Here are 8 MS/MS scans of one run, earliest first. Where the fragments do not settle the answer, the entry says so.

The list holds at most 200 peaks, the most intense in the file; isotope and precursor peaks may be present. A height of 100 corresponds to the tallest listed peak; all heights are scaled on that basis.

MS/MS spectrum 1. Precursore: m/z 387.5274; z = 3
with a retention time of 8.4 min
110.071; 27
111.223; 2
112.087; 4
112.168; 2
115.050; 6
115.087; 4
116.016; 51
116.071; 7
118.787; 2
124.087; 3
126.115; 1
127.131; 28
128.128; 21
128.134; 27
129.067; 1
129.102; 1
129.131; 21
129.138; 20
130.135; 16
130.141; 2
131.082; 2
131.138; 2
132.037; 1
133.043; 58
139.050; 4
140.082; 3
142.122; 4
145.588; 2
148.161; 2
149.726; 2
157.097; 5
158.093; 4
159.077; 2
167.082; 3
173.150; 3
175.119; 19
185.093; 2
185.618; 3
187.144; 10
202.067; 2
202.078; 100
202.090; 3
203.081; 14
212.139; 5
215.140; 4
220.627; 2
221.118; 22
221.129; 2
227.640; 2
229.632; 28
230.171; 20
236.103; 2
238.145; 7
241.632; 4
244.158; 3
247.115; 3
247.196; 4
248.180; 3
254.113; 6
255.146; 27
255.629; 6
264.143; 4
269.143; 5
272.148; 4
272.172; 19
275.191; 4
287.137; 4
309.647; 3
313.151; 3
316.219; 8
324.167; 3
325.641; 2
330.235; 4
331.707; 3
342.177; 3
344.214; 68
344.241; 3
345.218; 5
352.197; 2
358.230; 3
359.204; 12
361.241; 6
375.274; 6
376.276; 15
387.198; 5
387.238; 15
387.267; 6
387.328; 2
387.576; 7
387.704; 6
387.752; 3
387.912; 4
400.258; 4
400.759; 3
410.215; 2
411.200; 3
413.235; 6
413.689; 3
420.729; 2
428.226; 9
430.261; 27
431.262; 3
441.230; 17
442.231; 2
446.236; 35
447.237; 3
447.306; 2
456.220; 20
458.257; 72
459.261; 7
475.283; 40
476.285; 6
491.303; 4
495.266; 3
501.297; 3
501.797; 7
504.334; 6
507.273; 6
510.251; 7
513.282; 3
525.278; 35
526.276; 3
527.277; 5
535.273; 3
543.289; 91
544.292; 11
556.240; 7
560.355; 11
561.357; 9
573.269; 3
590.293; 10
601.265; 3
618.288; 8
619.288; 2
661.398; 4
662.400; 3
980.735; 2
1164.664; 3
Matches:
- [TMT6plex]-NNC[Carbamidomethyl]PSSPR, high
Theoretical neutral mass: 1159.5607 Da | Matched intensity: 52% | Neutral mass: 1159.560 Da
Matched peaks:
112.09 → immonium R-NH3
127.13 → tag reporter
128.13 → tag reporter
128.13 → tag reporter
129.13 → tag reporter
129.14 → tag reporter
130.14 → tag reporter
130.14 → tag reporter
131.14 → tag reporter
133.04 → immonium C(cam)
157.10 → int. PS-CO
158.09 → y1-NH3
167.08 → int. PS-H2O
175.12 → y1
185.09 → int. PS
230.17 → intact tag
255.15 → y2-NH3
272.15 → y5 2+
272.17 → y2
316.22 → a1
342.18 → y3-NH3
344.21 → b1
345.22 → b1 isotope
359.20 → y3
428.23 → y4-H2O
430.26 → a2
431.26 → a2 isotope
441.23 → b2-NH3
442.23 → b2-NH3 isotope
446.24 → y4
447.24 → y4 isotope
458.26 → b2
459.26 → b2 isotope
525.28 → y5-H2O
543.29 → y5
544.29 → y5 isotope
590.29 → a3
601.27 → b3-NH3
618.29 → b3
619.29 → b3 isotope

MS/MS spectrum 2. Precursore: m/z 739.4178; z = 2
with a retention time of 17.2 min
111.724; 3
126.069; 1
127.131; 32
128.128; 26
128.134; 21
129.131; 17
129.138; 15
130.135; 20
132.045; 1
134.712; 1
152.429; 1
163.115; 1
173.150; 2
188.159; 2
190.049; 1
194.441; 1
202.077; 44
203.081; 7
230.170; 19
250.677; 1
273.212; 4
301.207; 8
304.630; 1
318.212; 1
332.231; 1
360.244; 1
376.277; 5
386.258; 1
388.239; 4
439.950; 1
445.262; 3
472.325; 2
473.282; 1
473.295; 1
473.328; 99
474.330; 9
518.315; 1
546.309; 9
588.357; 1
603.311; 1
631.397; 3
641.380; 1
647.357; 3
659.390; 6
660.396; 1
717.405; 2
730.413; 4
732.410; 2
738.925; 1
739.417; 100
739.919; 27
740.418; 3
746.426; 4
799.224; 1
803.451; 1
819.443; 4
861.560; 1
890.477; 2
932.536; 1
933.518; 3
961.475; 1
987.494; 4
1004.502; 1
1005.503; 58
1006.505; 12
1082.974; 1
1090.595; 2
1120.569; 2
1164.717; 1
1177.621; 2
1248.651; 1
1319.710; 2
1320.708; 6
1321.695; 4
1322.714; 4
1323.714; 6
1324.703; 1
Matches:
- [TMT6plex]-ASGTISGSDPK[TMT6plex], high
Theoretical neutral mass: 1476.8190 Da | Matched intensity: 82% | Neutral mass: 1476.821 Da
Matched peaks:
127.13 → tag reporter
128.13 → tag reporter
128.13 → tag reporter
129.13 → tag reporter
129.14 → tag reporter
130.14 → tag reporter
230.17 → intact tag
273.21 → a1
301.21 → b1
360.24 → a2
376.28 → y1
388.24 → b2
445.26 → b3
473.33 → y2
474.33 → y2 isotope
518.32 → a4
546.31 → b4
588.36 → y3
631.40 → a5
641.38 → b5-H2O
659.39 → b5
660.40 → b5 isotope
730.41 → parent-H2O 2+
732.41 → y5
739.42 → parent 2+
739.92 → parent 2+ isotope
740.42 → parent 2+ 2nd isotope
746.43 → b6
803.45 → b7
819.44 → y6
890.48 → b8
932.54 → y7
987.49 → b9-H2O
1005.50 → b9
1006.51 → b9 isotope
1090.60 → y9
1177.62 → y10

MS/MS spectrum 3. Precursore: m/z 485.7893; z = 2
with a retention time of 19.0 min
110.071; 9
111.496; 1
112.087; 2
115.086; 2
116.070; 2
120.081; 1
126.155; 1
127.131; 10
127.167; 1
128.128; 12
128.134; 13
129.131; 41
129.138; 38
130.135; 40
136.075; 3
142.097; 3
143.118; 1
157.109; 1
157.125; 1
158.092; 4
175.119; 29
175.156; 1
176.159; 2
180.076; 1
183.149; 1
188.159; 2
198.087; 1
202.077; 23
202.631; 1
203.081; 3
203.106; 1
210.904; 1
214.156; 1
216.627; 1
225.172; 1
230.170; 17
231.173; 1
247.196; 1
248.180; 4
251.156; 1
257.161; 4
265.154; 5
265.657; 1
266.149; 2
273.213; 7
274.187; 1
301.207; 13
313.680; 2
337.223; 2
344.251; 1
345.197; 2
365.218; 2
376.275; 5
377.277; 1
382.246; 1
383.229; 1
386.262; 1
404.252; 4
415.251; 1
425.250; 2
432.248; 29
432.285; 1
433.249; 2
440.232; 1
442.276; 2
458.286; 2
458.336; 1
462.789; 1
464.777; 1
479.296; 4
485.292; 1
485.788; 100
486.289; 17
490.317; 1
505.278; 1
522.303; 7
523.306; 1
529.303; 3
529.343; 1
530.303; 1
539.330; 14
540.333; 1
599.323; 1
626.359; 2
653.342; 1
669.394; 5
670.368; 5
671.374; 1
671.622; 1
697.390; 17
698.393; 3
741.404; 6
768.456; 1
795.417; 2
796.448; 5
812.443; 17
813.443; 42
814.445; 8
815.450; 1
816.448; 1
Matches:
- [TMT6plex]-AMPPAVR, high
Theoretical neutral mass: 969.5633 Da | Matched intensity: 71% | Neutral mass: 969.564 Da
Matched peaks:
112.09 → immonium R-NH3
127.13 → tag reporter
128.13 → tag reporter
128.13 → tag reporter
129.13 → tag reporter
129.14 → tag reporter
130.14 → tag reporter
157.11 → y1-H2O
158.09 → y1-NH3
175.12 → y1
230.17 → intact tag
231.17 → intact tag isotope
257.16 → y2-NH3
266.15 → int. PPA
273.21 → a1
274.19 → y2
301.21 → b1
365.22 → int. PPAV
404.25 → a2
425.25 → y4-NH3
432.25 → b2
433.25 → b2 isotope
442.28 → y4
485.79 → parent 2+
486.29 → parent 2+ isotope
522.30 → y5-NH3
523.31 → y5-NH3 isotope
529.30 → b3
530.30 → b3 isotope
539.33 → y5
540.33 → y5 isotope
626.36 → b4
653.34 → y6-NH3
669.39 → a5
670.37 → y6
671.37 → y6 isotope
697.39 → b5
698.39 → b5 isotope

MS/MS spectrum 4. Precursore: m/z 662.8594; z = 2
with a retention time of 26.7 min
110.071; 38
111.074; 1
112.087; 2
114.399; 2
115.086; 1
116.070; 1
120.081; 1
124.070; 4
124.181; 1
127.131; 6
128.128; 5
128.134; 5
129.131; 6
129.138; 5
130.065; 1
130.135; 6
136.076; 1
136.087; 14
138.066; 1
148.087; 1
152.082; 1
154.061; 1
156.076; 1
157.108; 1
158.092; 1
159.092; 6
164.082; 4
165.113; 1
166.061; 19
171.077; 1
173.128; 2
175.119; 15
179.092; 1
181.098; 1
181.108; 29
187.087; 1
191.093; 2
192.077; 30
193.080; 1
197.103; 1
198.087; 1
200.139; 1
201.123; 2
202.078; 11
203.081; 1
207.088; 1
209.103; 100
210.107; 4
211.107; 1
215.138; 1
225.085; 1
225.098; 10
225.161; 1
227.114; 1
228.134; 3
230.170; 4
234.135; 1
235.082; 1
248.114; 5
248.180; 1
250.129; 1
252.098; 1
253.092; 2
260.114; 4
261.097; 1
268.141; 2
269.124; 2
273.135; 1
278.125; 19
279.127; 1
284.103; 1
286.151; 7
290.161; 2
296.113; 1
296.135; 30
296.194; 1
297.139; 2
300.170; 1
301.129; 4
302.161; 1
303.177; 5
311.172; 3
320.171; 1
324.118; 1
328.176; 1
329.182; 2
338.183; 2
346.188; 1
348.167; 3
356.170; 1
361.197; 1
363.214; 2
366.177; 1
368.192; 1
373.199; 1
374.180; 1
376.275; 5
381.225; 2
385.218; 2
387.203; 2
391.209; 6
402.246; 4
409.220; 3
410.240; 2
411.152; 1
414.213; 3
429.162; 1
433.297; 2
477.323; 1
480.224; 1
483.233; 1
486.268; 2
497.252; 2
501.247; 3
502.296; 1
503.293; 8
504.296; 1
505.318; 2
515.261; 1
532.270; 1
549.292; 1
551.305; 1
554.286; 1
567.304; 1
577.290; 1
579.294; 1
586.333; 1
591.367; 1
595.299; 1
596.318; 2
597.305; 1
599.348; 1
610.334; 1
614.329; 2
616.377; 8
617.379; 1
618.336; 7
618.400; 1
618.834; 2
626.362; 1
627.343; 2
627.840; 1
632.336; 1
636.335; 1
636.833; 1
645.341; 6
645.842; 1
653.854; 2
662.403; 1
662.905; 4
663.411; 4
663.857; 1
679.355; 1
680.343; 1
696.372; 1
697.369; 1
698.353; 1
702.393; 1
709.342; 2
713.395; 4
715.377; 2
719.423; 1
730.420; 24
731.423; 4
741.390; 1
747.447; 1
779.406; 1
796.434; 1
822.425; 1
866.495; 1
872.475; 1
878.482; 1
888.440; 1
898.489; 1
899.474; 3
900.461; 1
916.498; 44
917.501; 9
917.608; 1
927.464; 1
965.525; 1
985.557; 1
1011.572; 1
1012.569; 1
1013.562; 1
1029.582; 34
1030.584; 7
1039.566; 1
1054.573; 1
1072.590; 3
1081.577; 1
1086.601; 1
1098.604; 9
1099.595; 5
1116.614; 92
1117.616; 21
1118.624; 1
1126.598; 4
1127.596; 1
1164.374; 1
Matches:
- AHSLWNLTVQR, high
Theoretical neutral mass: 1323.7048 Da | Matched intensity: 74% | Neutral mass: 1323.704 Da
Matched peaks:
110.07 → immonium H
111.07 → immonium H isotope
112.09 → immonium R-NH3
127.13 → tag reporter
128.13 → tag reporter
128.13 → tag reporter
129.13 → tag reporter
129.14 → tag reporter
130.14 → tag reporter
157.11 → y1-H2O
158.09 → y1-NH3
159.09 → immonium W
173.13 → int. SL-CO
175.12 → y1
181.11 → a2
191.09 → b2-H2O
197.10 → int. HS-CO
200.14 → int. NL-CO
201.12 → int. SL
207.09 → int. HS-H2O
209.10 → b2
210.11 → b2 isotope
211.11 → b2 2nd isotope
215.14 → int. LT
225.10 → int. HS
228.13 → int. NL
268.14 → a3
273.14 → int. WN-CO
278.13 → b3-H2O
279.13 → b3-H2O isotope
286.15 → y2-NH3
296.14 → b3
297.14 → b3 isotope
300.17 → int. LW
301.13 → int. WN
303.18 → y2
311.17 → int. NLT-H2O
320.17 → int. HSL-H2O
329.18 → int. NLT
338.18 → int. HSL
381.23 → a4
385.22 → y3-NH3
387.20 → int. SLW
391.21 → b4-H2O
402.25 → y3
409.22 → b4
414.21 → int. LWN
486.27 → y4-NH3
501.25 → int. SLWN
503.29 → y4
504.30 → y4 isotope
515.26 → int. WNLT
567.30 → a5
577.29 → b5-H2O
595.30 → b5
599.35 → y5-NH3
616.38 → y5
617.38 → y5 isotope
618.34 → y10-H2O 2+
618.83 → y10-H2O 2+ isotope
627.34 → y10 2+
627.84 → y10 2+ isotope
653.85 → parent-H2O 2+
709.34 → b6
713.40 → y6-NH3
730.42 → y6
731.42 → y6 isotope
822.43 → b7
898.49 → y7-H2O
899.47 → y7-NH3
916.50 → y7
917.50 → y7 isotope
1011.57 → y8-H2O
1012.57 → y8-H2O isotope
1029.58 → y8
1030.58 → y8 isotope
1098.60 → y9-H2O
1116.61 → y9
1117.62 → y9 isotope
1118.62 → y9 2nd isotope

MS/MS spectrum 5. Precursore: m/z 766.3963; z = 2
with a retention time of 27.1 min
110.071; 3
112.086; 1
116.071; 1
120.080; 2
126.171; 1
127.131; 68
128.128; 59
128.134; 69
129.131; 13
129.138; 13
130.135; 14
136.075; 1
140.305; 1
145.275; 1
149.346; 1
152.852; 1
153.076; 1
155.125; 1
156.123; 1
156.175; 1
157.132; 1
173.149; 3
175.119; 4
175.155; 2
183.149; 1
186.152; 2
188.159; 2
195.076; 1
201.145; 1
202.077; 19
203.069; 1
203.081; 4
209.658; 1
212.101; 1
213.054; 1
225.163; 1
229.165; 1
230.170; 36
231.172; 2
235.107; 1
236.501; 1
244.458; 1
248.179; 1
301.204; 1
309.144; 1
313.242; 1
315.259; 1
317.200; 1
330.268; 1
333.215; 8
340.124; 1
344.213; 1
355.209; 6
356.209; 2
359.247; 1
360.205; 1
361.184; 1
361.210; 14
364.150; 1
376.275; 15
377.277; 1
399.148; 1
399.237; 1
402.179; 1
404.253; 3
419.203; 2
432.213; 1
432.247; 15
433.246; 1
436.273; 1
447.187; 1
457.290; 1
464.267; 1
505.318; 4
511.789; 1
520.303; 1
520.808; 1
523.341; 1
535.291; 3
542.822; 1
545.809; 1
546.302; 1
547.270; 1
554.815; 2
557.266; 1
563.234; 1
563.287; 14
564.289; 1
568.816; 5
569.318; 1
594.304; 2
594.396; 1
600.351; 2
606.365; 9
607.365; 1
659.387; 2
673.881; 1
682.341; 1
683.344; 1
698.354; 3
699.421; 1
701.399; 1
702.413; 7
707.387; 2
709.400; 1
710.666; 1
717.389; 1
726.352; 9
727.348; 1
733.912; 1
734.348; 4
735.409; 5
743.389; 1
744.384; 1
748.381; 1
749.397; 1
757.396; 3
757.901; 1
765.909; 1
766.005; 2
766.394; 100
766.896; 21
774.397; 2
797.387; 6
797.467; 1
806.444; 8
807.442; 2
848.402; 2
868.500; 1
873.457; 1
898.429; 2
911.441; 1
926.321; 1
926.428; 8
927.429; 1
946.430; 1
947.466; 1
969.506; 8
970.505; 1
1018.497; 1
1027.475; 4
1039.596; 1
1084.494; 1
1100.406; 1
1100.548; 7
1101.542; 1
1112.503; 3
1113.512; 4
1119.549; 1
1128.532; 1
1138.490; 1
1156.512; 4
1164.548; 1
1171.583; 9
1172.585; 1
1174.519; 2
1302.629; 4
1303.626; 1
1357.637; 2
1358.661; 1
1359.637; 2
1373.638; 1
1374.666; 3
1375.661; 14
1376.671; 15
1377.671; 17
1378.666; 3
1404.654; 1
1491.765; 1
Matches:
- [TMT6plex]-MAMYAETEK[TMT6plex], high
Theoretical neutral mass: 1530.7828 Da | Matched intensity: 72% | Neutral mass: 1530.778 Da
Matched peaks:
127.13 → tag reporter
128.13 → tag reporter
128.13 → tag reporter
129.13 → tag reporter
129.14 → tag reporter
130.14 → tag reporter
136.08 → immonium Y
230.17 → intact tag
231.17 → intact tag isotope
235.11 → int. YA
333.22 → a1
359.25 → y1-NH3
361.21 → b1
364.15 → int. YAE
376.28 → y1
377.28 → y1 isotope
404.25 → a2
432.25 → b2
433.25 → b2 isotope
505.32 → y2
535.29 → a3
563.29 → b3
564.29 → b3 isotope
606.37 → y3
607.37 → y3 isotope
698.35 → a4
726.35 → b4
727.35 → b4 isotope
735.41 → y4
757.40 → parent-H2O 2+
757.90 → parent-H2O 2+ isotope
766.39 → parent 2+
766.90 → parent 2+ isotope
797.39 → b5
806.44 → y5
807.44 → y5 isotope
898.43 → a6
926.43 → b6
927.43 → b6 isotope
969.51 → y6
970.51 → y6 isotope
1027.48 → b7
1100.55 → y7
1101.54 → y7 isotope
1128.53 → a8
1156.51 → b8
1171.58 → y8
1172.59 → y8 isotope

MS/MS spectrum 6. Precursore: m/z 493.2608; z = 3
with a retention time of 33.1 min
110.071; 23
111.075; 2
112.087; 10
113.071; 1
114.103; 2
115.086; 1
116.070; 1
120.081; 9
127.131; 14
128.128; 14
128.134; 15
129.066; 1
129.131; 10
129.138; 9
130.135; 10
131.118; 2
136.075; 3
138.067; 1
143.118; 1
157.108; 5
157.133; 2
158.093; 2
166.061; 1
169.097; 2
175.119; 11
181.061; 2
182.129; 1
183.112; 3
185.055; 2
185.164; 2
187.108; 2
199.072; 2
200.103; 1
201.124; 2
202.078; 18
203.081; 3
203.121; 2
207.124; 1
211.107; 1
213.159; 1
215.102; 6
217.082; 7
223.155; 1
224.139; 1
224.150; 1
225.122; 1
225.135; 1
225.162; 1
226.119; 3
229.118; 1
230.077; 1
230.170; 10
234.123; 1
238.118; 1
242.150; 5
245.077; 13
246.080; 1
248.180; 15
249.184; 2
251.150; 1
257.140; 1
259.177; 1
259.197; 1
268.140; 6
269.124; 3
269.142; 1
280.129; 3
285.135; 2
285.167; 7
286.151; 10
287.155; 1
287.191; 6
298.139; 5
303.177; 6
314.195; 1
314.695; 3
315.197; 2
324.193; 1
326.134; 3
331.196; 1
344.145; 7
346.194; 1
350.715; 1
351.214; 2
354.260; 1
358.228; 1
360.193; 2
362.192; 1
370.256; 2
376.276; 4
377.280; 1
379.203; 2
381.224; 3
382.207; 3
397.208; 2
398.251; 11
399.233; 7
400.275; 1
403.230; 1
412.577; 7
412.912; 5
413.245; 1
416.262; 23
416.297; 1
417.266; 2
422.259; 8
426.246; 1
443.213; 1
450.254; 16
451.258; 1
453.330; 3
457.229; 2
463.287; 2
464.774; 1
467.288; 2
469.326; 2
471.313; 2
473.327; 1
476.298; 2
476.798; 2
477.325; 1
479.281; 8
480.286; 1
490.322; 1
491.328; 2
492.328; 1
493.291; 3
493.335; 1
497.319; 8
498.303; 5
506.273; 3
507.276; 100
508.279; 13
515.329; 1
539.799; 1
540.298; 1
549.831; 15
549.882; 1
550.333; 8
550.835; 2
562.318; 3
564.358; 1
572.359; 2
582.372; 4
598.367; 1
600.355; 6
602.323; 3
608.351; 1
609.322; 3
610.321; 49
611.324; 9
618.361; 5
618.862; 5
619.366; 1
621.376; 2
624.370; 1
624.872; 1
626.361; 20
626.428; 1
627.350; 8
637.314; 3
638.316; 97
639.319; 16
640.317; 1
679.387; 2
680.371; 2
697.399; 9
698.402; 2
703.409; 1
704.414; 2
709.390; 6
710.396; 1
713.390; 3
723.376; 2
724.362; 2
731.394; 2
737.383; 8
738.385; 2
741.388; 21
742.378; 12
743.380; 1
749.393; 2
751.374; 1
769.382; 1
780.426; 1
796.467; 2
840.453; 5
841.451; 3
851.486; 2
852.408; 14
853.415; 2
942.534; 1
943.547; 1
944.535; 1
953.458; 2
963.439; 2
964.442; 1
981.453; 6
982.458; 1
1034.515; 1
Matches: unknown
Neutral mass: 1476.761 Da

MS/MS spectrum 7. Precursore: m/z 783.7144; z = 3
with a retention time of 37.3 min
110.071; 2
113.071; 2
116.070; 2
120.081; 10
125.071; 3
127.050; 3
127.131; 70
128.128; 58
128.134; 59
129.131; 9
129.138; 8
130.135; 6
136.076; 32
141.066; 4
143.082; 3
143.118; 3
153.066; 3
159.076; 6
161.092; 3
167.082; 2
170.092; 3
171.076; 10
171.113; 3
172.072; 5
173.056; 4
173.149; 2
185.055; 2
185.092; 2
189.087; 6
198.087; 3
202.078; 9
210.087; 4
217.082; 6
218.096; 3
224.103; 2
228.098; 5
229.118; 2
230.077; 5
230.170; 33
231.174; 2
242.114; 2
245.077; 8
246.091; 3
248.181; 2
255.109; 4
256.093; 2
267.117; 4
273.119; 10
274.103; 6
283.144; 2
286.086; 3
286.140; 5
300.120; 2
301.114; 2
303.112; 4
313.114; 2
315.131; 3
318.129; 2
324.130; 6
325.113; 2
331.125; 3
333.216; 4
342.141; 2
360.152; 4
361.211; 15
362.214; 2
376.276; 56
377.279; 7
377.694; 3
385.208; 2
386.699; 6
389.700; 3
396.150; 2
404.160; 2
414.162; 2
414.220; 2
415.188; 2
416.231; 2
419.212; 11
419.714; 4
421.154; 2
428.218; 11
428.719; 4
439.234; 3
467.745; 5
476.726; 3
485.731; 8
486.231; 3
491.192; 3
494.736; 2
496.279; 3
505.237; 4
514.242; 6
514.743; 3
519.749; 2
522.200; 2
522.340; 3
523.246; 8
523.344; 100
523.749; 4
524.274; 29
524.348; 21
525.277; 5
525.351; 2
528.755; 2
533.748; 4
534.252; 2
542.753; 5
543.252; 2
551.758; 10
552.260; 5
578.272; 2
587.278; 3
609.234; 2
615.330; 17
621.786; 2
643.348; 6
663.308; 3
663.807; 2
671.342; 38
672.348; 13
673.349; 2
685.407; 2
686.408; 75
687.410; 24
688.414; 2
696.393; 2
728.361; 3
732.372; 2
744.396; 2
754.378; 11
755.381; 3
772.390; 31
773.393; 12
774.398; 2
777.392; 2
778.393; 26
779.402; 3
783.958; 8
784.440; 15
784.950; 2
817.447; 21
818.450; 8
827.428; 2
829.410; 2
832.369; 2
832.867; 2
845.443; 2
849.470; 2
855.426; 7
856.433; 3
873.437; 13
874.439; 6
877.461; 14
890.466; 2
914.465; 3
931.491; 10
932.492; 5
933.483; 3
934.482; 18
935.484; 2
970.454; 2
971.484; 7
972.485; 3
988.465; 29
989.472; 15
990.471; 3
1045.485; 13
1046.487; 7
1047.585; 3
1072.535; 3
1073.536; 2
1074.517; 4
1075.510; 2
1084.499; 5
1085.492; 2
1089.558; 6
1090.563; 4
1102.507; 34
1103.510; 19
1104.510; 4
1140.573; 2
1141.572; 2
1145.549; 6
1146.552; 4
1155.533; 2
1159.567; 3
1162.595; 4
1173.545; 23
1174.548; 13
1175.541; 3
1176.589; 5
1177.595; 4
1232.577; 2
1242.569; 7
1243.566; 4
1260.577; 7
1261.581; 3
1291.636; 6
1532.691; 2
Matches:
- [TMT6plex]-MYFTTN[Deamidated]GGASTGNMYFK[TMT6plex], high
Theoretical neutral mass: 2348.1223 Da | Matched intensity: 74% | Neutral mass: 2348.121 Da
Matched peaks:
120.08 → immonium F
127.13 → tag reporter
128.13 → tag reporter
128.13 → tag reporter
129.13 → tag reporter
129.14 → tag reporter
130.14 → tag reporter
136.08 → immonium Y
141.07 → int. AS-H2O
159.08 → int. AS
161.09 → int. ST-CO
171.08 → int. ST-H2O
172.07 → int. GN
173.06 → int. N[Deamidated]G
189.09 → int. ST
217.08 → int. TN[Deamidated]
218.10 → int. NM-CO
230.08 → int. N[Deamidated]GG
230.17 → intact tag
231.17 → intact tag isotope
246.09 → int. NM
255.11 → int. TGN-H2O
256.09 → int. TN[Deamidated]G-H2O
273.12 → int. TGN
274.10 → int. TN[Deamidated]G
300.12 → int. TTN[Deamidated]-H2O
301.11 → int. N[Deamidated]GGA
303.11 → int. GNM
318.13 → int. TTN[Deamidated]
331.13 → int. TN[Deamidated]GG
333.22 → a1
360.15 → int. STGN
361.21 → b1
362.21 → b1 isotope
376.28 → y1
377.28 → y1 isotope
404.16 → int. TGNM
496.28 → a2
523.34 → y2
524.27 → b2
524.35 → y2 isotope
525.28 → b2 isotope
525.35 → y2 2nd isotope
643.35 → a3
671.34 → b3
672.35 → b3 isotope
673.35 → b3 2nd isotope
686.41 → y3
687.41 → y3 isotope
688.41 → y3 2nd isotope
744.40 → a4
754.38 → b4-H2O
755.38 → b4-H2O isotope
772.39 → b4
773.39 → b4 isotope
774.40 → b4 2nd isotope
817.45 → y4
818.45 → y4 isotope
845.44 → a5
855.43 → b5-H2O
856.43 → b5-H2O isotope
873.44 → b5
874.44 → b5 isotope
914.47 → y5-NH3
931.49 → y5
932.49 → y5 isotope
970.45 → b6-H2O
971.48 → y6-NH3
972.49 → y6-NH3 isotope
988.47 → b6
989.47 → b6 isotope
990.47 → b6 2nd isotope
1045.49 → b7
1046.49 → b7 isotope
1072.54 → y7-NH3
1073.54 → y7-NH3 isotope
1074.52 → a8
1084.50 → b8-H2O
1089.56 → y7
1090.56 → y7 isotope
1102.51 → b8
1103.51 → b8 isotope
1104.51 → b8 2nd isotope
1145.55 → a9
1146.55 → a9 isotope
1155.53 → b9-H2O
1159.57 → y8-NH3
1173.55 → b9
1174.55 → b9 isotope
1175.54 → b9 2nd isotope
1176.59 → y8
1177.60 → y8 isotope
1232.58 → a10
1242.57 → b10-H2O
1243.57 → b10-H2O isotope
1260.58 → b10
1261.58 → b10 isotope
1532.69 → b13

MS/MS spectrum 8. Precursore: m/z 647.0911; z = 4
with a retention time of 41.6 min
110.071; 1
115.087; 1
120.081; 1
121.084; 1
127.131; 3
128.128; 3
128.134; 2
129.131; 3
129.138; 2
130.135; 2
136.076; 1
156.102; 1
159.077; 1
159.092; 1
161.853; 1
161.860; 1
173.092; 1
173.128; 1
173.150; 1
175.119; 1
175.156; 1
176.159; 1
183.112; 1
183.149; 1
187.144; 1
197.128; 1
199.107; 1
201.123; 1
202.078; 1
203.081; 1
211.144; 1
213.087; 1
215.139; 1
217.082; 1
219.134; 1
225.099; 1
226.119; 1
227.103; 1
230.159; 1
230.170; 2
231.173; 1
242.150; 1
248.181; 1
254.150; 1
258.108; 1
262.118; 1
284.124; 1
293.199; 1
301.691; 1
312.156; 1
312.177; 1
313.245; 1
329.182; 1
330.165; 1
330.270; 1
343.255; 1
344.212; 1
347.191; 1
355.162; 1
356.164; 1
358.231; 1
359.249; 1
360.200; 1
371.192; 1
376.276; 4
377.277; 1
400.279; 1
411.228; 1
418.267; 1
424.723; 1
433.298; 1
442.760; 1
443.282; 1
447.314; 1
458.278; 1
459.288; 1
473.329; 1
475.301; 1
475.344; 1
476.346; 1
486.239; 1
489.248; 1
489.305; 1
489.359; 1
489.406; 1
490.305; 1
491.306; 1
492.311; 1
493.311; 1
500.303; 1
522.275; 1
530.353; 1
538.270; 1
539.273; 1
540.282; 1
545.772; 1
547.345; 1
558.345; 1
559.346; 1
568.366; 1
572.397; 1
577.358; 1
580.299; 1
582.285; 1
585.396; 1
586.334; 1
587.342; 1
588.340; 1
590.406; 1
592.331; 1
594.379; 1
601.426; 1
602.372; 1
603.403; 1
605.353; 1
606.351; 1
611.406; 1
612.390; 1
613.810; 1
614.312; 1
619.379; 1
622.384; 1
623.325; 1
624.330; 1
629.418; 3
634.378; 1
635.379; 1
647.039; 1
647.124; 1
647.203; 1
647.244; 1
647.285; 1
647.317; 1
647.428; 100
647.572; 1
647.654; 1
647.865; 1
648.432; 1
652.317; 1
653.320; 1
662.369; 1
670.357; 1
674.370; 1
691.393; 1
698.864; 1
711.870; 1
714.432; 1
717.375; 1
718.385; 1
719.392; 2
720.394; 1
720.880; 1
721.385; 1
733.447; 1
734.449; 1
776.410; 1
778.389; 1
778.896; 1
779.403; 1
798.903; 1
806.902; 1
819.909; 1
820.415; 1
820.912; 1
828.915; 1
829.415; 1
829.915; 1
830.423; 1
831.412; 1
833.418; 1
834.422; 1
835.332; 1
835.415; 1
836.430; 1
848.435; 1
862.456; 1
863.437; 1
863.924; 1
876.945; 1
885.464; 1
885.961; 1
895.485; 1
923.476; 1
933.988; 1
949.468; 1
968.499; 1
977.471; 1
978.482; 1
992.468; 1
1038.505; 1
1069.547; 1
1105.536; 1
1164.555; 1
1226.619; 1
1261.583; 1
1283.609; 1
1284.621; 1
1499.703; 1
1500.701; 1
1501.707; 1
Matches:
- [TMT6plex]-LDFNPITDTLTNEAGEQVK[TMT6plex], carrying a sodium ion in place of a proton (+21.982 Da) at an undetermined site, fairly high
Neutral mass: 2584.335 Da
Matched peaks:
120.08 → immonium F
121.08 → immonium F isotope
127.13 → tag reporter
128.13 → tag reporter
128.13 → tag reporter
129.13 → tag reporter
129.14 → tag reporter
130.14 → tag reporter
230.17 → intact tag
231.17 → intact tag isotope
258.11 → int. AGE
312.16 → int. ITD-H2O
329.18 → int. LTN
330.17 → int. ITD
343.26 → b1
359.25 → y1-NH3
376.28 → y1
377.28 → y1 isotope
458.28 → b2
475.34 → y2
476.35 → y2 isotope
577.36 → a3
585.40 → y3-H2O
587.34 → b3-H2O
588.34 → b3-H2O isotope
603.40 → y3
605.35 → b3
606.35 → b3 isotope
613.81 → y9 2+
614.31 → y9 2+ isotope
670.36 → y10 2+
691.39 → a4
711.87 → y11-H2O 2+
714.43 → y4-H2O
719.39 → b4
720.39 → b4 isotope
720.88 → y11 2+
721.39 → y11 2+ isotope
778.39 → y12 2+
778.90 → y12 2+ isotope
779.40 → y12 2+ 2nd isotope
819.91 → y13-H2O 2+
820.42 → y13-H2O 2+ isotope
820.91 → y13-H2O 2+ 2nd isotope
828.92 → y13 2+
829.42 → y13 2+ isotope
829.92 → y13 2+ 2nd isotope
830.42 → y13 2+ 3rd isotope
862.46 → parent 3+
876.95 → y14-NH3 2+
885.46 → y14 2+
885.96 → y14 2+ isotope
933.99 → y15 2+
1226.62 → y9

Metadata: The sample was taken from Chryseobacterium sp. P567. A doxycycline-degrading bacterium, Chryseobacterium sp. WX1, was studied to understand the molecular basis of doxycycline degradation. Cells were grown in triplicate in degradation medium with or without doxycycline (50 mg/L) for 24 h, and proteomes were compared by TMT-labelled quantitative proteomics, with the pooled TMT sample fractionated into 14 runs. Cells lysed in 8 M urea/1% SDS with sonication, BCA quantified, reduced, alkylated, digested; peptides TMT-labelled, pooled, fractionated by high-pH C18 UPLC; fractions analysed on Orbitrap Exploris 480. Digestion of the proteins employed trypsin. The fragmentation method was HCD, and the measurements were made on Orbitrap Exploris 480.